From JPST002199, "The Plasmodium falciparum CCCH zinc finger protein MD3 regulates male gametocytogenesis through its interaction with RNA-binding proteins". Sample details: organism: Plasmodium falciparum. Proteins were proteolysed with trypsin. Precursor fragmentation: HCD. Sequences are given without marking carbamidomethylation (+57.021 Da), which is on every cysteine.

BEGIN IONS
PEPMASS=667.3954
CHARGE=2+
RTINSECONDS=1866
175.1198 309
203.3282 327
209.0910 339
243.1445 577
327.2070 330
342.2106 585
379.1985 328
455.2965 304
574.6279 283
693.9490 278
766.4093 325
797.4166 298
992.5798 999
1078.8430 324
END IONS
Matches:
- NKVLIIFNSASK | strong
Chemical formula: C61H104N16O17; Theoretical neutral mass: 1332.7765 Da; Precursor mass error: -0.2 ppm; Explained intensity: 50%; Bonds covered: 4 of 11; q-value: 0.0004; Observed mass: 1332.776 Da; Order taken from the database: N1-K2, I6-K12
Ions assigned: y7+ 766.4093; y9+ 992.5798; b2+ 243.1445; b3+ 342.2106; b4+ 455.2965